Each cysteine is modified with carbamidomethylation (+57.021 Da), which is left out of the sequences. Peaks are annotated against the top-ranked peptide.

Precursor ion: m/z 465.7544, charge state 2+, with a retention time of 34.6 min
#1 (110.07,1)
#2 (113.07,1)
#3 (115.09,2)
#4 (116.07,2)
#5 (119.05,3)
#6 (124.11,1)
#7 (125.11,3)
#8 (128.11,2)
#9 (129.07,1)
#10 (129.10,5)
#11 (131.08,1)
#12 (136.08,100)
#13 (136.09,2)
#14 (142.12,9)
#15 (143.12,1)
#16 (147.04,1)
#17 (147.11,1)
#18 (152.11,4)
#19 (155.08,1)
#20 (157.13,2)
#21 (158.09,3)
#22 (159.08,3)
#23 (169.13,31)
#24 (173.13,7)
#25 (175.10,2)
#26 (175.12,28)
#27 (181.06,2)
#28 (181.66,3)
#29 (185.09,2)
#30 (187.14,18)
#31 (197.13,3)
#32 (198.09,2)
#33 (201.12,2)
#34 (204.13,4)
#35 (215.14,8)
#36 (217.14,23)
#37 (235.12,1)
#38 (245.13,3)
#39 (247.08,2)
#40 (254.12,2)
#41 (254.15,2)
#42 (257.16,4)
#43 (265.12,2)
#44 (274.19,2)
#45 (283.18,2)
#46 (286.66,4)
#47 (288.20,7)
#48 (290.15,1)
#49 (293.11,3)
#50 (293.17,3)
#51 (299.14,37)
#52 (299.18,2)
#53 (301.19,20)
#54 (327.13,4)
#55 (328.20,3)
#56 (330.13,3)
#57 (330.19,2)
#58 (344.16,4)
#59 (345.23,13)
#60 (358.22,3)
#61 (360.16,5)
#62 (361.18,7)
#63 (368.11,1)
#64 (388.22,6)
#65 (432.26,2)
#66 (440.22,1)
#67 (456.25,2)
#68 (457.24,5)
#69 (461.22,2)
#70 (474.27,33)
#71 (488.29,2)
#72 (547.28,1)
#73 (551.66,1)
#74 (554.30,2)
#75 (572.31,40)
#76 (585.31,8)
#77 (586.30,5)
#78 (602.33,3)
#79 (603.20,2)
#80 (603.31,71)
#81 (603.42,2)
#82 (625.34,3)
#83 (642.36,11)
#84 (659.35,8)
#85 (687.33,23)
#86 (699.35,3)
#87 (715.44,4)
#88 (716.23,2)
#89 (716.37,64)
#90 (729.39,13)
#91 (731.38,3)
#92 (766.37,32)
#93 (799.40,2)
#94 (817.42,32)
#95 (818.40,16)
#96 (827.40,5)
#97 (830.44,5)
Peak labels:
175.12  y1
290.15  y2
361.18  y3
474.27  y4
602.33  y5
659.35  y6
716.37  y7
817.42  y8
215.14  b2
457.24  b5
158.09  y1-NH3
344.16  y3-NH3
699.35  y7-NH3
799.40  y8-H2O
197.13  b2-H2O
254.15  b3-H2O
440.22  b5-NH3
187.14  a2
Candidate peptides:
* LTGGQLADR | firm, 99%
Modified residues: none
Formula: C38H67N13O14
Calculated monoisotopic mass: 929.4930 Da
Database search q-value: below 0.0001
Taxon: Mycobacterium tuberculosis
Stretches of unproven order: none
Further peaks fit a co-eluting peptide: LMDPSSPGK [z=2] - y1 147.11, y2 204.13, b2 245.13, y3 301.19, b3 360.16, y4 388.22, y6 572.31, y7 687.33

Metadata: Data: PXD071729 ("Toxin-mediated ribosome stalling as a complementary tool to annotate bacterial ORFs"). The sample analysed here came from Mycobacterium tuberculosis H37Rv. The peptides result from digestion with trypsin. Instrument: Orbitrap Eclipse.